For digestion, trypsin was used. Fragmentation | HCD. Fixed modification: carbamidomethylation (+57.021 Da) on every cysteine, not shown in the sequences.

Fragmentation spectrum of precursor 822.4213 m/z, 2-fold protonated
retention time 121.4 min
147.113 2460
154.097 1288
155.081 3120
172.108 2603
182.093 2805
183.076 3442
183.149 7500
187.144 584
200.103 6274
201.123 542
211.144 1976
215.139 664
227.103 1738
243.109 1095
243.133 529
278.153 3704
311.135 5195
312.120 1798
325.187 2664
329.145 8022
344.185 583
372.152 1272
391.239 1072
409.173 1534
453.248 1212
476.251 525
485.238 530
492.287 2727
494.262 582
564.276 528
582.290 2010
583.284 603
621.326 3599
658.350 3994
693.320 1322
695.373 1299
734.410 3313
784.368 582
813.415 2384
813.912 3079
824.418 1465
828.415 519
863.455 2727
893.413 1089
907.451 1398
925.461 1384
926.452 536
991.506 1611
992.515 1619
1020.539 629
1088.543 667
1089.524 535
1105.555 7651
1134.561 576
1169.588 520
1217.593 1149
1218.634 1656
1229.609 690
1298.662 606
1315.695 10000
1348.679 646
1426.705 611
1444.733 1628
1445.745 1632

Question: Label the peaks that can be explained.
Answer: y1 +K = 147.113 | y2 +M = 278.153 | y3 +L = 391.239 | y4 +T = 492.287 | y5 +E = 621.326 | y6 +I = 734.410 | y7 +E = 863.455 | y8 +Q = 991.506 | y9 +N = 1105.555 | y10 +I = 1218.634 | y11 +P = 1315.695 | y11^2+ = 658.350 | y12 +E = 1444.733 | b2 +QA = 200.103 | b3 +E = 329.145 | y11-NH3 = 1298.662 | b2-H2O = 182.093 | b2-NH3 = 183.076 | b3-H2O = 311.135 | b3-NH3 = 312.120 | b4-NH3 = 409.173 | b12-H2O = 1348.679 | a2 = 172.108 | p-H2O^2+ = 813.415 | p-NH3^2+ = 813.912 | int(PI-CO) = 183.149 | int(TL-CO) = 187.144 | int(PI) = 211.144 | int(TL) = 215.139 | int(EP) = 227.103 | int(NQ) = 243.109 | int(EI) = 243.133 | int(PIN) = 325.187 | int(NQE) = 372.152 | int(PINQ) = 453.248 | int(INQE) = 485.238 | int(PINQE) = 582.290 | int(PINQEI) = 695.373 | y8 13C = 992.515 | y12 13C = 1445.745

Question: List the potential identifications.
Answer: QAEPINQEIETLMK
Match confidence: 0.99

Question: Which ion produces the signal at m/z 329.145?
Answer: The m/z 329.145 peak is b3, meaning the first 3 residues (QAE), charge 1+.

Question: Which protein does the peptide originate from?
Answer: 5'-nucleotidase (B9G79_01750, A0A1Z3N4G9, Bdellovibrio bacteriovorus), residues 335 to 348.